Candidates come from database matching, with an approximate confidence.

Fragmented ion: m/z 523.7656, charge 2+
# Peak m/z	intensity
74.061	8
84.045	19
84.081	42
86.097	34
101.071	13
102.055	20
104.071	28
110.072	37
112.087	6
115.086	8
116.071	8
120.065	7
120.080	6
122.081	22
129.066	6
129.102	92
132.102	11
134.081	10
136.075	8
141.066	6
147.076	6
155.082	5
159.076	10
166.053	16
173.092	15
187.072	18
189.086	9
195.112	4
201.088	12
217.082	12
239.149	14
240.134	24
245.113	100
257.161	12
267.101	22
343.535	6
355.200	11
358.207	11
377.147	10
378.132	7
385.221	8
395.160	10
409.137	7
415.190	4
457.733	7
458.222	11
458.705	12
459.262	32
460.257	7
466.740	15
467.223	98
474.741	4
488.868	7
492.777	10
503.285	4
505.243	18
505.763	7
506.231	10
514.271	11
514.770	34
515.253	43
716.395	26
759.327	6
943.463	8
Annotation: Imm-E-H2O = 84.045, Imm-L/I = 86.097, Imm-Q = 101.071, Imm-E = 102.055, Imm-R-NH3 = 112.087, y1 = 132.102, b3 = 415.190, b7^2 = 458.222, y4 = 503.285, p-H2O^2 = 514.770, p-NH3^2 = 515.253, b6 = 759.327
Putative peptide: REEESQRL (prob. 0.85)
Molecular formula: C41H71N15O17
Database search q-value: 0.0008
Source protein: Centrosomal protein of 164 kDa (CEP164, Q9UPV0)
Taxon: Homo sapiens
Precursor neutral mass: 1045.517 Da

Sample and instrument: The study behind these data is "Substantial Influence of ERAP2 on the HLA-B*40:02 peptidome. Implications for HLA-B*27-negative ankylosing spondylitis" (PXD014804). Organism(s): Homo sapiens. Experimental condition: strain: HMy2.C1R transfected with HLA-B*40:02; material: B lymphoblastoid cells; extract: HLA class I-bound peptides (W6/32 immunoaffinity, acid elution). The peptides were analyzed without enzymatic digestion. The measurements used Q Exactive as the mass spectrometer and HCD for fragmentation.